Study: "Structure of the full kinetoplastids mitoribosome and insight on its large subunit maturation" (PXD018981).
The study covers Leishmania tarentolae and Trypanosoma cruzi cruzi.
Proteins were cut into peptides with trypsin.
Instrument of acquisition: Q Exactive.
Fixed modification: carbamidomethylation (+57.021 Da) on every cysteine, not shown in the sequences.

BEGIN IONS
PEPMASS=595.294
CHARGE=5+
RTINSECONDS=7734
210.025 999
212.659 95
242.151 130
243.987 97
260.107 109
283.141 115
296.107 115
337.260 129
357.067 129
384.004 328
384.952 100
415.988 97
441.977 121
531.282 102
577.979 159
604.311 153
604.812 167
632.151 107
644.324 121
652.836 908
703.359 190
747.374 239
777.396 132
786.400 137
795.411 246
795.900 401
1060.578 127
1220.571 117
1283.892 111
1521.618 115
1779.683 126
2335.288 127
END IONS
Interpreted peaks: 604.311 = y9^2, 652.836 = y10^2, 703.359 = y11^2, 795.411 = y13^2, 242.151 = b2, 1060.578 = b8, 1220.571 = b9, 644.324 = y10-17^2, 786.400 = y13-18^2, 283.141 = internal PAN, 604.812 = y9^2 iso1
Possible identities:
#1 IQKYNWQVCYPSTPANYFHMLRR - 90%
Calculated mass: 2971.4374 Da
Matched intensity: 38%
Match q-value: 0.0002
Residues whose order the peaks leave open: I1-Q2, K3-V8, P11-S12, A15-R23